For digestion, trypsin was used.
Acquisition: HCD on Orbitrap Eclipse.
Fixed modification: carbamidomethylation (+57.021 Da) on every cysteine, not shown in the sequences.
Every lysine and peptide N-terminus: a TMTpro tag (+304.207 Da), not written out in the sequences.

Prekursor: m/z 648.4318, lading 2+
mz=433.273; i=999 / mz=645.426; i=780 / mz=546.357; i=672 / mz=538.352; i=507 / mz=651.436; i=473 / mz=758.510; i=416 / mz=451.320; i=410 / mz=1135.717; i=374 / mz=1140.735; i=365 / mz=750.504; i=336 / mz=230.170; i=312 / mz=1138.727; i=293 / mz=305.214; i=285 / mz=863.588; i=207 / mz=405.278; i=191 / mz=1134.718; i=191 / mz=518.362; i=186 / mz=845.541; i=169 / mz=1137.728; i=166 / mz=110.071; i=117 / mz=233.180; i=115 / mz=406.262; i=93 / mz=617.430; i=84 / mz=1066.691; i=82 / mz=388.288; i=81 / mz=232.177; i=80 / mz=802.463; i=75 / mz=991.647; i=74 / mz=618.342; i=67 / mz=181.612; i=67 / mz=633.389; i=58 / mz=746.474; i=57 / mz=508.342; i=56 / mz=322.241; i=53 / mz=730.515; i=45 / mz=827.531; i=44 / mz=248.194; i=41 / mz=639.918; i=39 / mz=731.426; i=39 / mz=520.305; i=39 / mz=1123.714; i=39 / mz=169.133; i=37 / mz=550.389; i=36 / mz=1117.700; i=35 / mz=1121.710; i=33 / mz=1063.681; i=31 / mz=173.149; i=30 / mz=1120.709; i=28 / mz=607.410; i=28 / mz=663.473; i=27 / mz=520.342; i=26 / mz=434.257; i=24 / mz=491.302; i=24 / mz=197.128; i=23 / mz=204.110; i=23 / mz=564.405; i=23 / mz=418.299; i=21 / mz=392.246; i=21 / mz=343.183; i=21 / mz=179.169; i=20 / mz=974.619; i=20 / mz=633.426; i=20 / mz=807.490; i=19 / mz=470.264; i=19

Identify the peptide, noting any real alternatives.
GAIVLSK
Match probability: 0.95

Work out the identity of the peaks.
305.21 intact tag, 405.28 a2, 433.27 b2, 451.32 y1, 518.36 a3, 520.34 y2-18, 538.35 y2, 546.36 b3, 617.43 a4, 633.43 y3-18, 639.92 parent-17(2+), 645.43 b4, 651.44 y3, 730.52 a5, 750.50 y4, 758.51 b5, 827.53 b6-18, 845.54 b6, 863.59 y5

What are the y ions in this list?
y1, y2, y3, y4 and y5.